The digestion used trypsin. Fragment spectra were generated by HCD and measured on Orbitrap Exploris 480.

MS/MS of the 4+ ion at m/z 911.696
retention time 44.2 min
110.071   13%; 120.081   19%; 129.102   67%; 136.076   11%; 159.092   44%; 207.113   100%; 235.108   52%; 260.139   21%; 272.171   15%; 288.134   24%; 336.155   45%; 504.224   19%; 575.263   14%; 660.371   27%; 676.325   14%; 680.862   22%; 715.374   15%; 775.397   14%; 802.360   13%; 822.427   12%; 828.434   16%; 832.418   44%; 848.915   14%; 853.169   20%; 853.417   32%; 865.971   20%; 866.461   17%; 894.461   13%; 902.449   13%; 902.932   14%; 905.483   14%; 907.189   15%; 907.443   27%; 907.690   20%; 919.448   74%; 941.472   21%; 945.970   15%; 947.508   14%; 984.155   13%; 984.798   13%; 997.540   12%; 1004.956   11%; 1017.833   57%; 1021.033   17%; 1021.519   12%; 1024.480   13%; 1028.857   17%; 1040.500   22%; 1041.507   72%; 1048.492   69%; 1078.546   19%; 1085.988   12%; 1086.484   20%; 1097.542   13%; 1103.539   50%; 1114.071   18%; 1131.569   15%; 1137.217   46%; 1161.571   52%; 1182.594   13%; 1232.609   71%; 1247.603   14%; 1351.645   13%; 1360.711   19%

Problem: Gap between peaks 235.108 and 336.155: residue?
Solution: Gap 101.047: threonine (T), residue mass 101.048.

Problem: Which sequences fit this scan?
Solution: SFTWATEAEKEHADFYSVALKALESGDTSSLPR (0.99)

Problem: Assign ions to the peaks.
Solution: 272.171 = y2 +PR | 660.371 = y6 | 775.397 = y7 +D | 832.418 = y8 +G | 919.448 = y9 +S | 1048.492 = y10 +E | 1161.571 = y11 +L | 1232.609 = y12 +A | 1360.711 = y13 +K | 680.862 = y13++ | 865.971 = y17++ | 947.508 = y18++ +Y | 1021.033 = y19++ +F | 1078.546 = y20++ +D | 1114.071 = y21++ +A | 1182.594 = y22++ +H | 984.155 = y27+++ | 1017.833 = y28+++ +T | 1041.507 = y29+++ +A | 1103.539 = y30+++ +W | 1137.217 = y31+++ +T | 853.169 = y31++++ | 235.108 = b2 +SF | 336.155 = b3 +T | 802.360 = b14++ | 1085.988 = b19++ | 504.224 = b4-H2O | 575.263 = b5-H2O | 207.113 = a2 | 907.189 = parent-H2O++++ | 907.443 = parent-NH3++++ | 260.139 = internal TW-CO | 288.134 = internal TW | 110.071 = immonium H | 120.081 = immonium F | 136.076 = immonium Y | 159.092 = immonium W | 853.417 = y31++++ M+1 | 907.690 = parent-NH3++++ M+1 | 1086.484 = b19++ M+1